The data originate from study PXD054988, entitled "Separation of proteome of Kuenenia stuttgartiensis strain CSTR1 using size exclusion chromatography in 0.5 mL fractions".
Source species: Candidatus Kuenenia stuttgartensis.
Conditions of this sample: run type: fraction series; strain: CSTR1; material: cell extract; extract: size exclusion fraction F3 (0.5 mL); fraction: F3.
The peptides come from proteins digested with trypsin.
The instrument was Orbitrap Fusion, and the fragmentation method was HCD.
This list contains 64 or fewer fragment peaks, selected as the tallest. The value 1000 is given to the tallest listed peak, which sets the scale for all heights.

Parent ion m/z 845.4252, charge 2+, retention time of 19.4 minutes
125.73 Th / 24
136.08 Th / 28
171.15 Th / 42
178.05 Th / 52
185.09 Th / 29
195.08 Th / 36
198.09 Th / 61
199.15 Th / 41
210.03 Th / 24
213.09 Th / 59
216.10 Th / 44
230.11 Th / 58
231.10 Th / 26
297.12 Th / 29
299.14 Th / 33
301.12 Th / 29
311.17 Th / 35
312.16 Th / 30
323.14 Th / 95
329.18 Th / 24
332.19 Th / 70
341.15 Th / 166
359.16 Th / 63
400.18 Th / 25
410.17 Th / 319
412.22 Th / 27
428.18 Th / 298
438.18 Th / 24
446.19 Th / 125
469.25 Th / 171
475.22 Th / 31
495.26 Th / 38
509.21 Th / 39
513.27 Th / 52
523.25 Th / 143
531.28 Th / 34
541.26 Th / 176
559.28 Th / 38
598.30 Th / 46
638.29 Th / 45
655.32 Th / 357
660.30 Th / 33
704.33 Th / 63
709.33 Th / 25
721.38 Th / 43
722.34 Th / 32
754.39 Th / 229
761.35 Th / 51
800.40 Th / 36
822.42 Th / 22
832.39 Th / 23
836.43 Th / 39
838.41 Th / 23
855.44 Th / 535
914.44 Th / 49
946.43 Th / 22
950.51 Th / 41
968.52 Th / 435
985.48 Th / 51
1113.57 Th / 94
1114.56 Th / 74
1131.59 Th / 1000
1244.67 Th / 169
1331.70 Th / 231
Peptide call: ETQSIYLTVGEHNAK
Reliability: 99%
Modified residues: none
Formula: C73H116N20O26
Precursor error: -0.7 ppm
Bonds covered: 11 of 14
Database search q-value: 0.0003
Protein: Cytochrome c biogenesis protein (KsCSTR_15050, Q1Q1G8)
Residues: 252-266
Organism: Kuenenia stuttgartiensis
Precursor neutral mass: 1688.836 Da
Order taken from the database: E1-T2, N13-K15
Assigned peaks:
Imm-Y	136.08
int. QS-H2O	198.09
b2-H2O	213.09
int. QS	216.10
int. TQ	230.11
b2	231.10
int. QSI-H2O	311.17
int. QSI	329.18
y3	332.19
b3-H2O	341.15
b3	359.16
b4-H2O	428.18
int. GEHN	438.18
b4	446.19
y4	469.25
a5	531.28
b5-H2O	541.26
b5	559.28
y5	598.30
y6-NH3	638.29
y6	655.32
b6-H2O	704.33
y13-H2O++	721.38
b6	722.34
y7	754.39
precursor-H2O++	836.43
y8-NH3	838.41
y8	855.44
y9-H2O	950.51
y9	968.52
y10-H2O	1113.57
y10-NH3	1114.56
y10	1131.59
y11	1244.67
y12	1331.70